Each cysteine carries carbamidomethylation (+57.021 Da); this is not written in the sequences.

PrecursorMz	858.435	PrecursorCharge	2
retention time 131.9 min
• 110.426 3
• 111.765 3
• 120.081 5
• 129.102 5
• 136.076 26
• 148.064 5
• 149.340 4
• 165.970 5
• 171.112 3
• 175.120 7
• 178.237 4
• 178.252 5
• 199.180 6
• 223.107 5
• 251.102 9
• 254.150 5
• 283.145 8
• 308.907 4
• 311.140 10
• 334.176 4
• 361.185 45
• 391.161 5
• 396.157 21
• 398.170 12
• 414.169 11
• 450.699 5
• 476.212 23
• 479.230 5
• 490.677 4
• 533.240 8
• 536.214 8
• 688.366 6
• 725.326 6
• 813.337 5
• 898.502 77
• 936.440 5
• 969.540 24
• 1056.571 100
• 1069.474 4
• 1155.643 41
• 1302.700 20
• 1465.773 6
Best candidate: YSYFVSAPILVN(+0.98)GER
Chance of being right: 99%
Modifications: deamidation on N12; Formula: C80H118N18O24; Bonds covered: 10 of 14; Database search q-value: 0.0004; Observed mass: 1714.855 Da; Order taken from the database: Y1-S2, P8-I9, L10-V11, G13-E14
Fragment assignments: 1056.571 is y10, 898.502 is y8, 361.185 is y3, 1155.643 is y11, 136.076 is Y immonium, 969.540 is y9, 476.212 is y4, 396.157 is b3-18, 1302.700 is y12, 398.170 is int(SYF), 414.169 is b3, 311.140 is int(YF), 251.102 is b2, 283.145 is int(YF-28), 175.120 is y1, 688.366 is y6, 1465.773 is y13, 120.081 is F immonium, 223.107 is a2, 334.176 is int(FVS)

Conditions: The sample material stems from Caenorhabditis elegans. Sample conditions: material: whole body; genotype: wild type; treatment: Escherichia coli OP50 (control); time: 12 h post L4 (young adult); medium: peptone-free medium plates. The protease used was trypsin. The mass spectrometer used was Orbitrap Fusion Lumos, with HCD as the fragmentation method.